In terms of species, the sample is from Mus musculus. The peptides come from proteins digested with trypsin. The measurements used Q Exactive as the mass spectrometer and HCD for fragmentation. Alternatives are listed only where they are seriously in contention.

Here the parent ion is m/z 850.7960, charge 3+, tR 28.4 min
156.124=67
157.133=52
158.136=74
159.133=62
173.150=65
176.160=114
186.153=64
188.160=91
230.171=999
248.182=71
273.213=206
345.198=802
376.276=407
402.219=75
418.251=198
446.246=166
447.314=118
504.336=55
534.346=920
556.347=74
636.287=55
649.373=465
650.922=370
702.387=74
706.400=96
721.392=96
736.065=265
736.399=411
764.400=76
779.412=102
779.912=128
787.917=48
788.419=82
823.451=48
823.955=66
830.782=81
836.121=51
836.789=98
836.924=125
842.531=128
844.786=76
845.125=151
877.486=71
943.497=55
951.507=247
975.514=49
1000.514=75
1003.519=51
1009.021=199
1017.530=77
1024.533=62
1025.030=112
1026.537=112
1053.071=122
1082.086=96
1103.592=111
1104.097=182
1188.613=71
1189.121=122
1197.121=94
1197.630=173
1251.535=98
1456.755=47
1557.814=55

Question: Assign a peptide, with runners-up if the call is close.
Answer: [+229.1629]-DTPPK[+229.1629]REEM[+31.9898]VLDDSAK[+229.1629] (90%)

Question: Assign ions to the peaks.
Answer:
* 230.171 = tag ion
* 345.198 = b1
* 376.276 = y1
* 418.251 = a2
* 446.246 = b2
* 447.314 = y2
* 534.346 = y3
* 649.373 = y4
* 702.387 = y14+++
* 706.400 = b8++
* 736.065 = y15+++
* 736.399 = y15+++ iso1
* 764.400 = y5
* 779.412 = b9-NH3++
* 779.912 = b9-NH3++ iso1
* 787.917 = b9++
* 788.419 = b9++ iso1
* 844.786 = parent-H2O+++
* 845.125 = parent-NH3+++
* 877.486 = y6
* 951.507 = b12++
* 1000.514 = b13-NH3++
* 1009.021 = b13++
* 1053.071 = y14++
* 1103.592 = y15++
* 1104.097 = y15++ iso1
* 1557.814 = b9-NH3